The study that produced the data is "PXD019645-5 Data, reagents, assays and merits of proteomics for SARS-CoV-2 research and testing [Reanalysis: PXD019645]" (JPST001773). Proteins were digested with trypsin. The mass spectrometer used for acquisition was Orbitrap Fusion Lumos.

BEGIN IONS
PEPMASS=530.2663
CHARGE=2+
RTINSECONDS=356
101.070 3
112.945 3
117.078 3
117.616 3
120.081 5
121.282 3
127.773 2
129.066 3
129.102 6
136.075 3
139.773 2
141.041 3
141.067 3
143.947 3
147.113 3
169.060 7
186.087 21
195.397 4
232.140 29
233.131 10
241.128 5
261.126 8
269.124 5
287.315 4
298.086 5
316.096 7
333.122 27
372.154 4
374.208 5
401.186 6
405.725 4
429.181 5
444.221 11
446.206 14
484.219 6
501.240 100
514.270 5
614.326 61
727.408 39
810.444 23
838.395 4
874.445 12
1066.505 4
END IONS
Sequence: GQM[Oxidation]LIGPDGR
Estimated confidence: very strong, 99%
Modified residues: oxidation on M3
Elemental formula: C43H74N14O15S
Mass error: +0.2 ppm
Explained intensity: 81%
Bond coverage: 6 of 9
Neutral mass: 1058.518 Da
Peak labels: Imm-Q 101.07, b2-NH3 169.06, b2 186.09, y2 232.14, M[Oxidation]L-CO internal 233.13, M[Oxidation]L internal 261.13, b3-CH4SO 269.12, b3-NH3 316.10, b3 333.12, M[Oxidation]LI internal 374.21, b4-NH3 429.18, y4 444.22, b4 446.21, y5-NH3 484.22, y5 501.24, y6 614.33, y7 727.41, y8-CH4SO 810.44, y8 874.45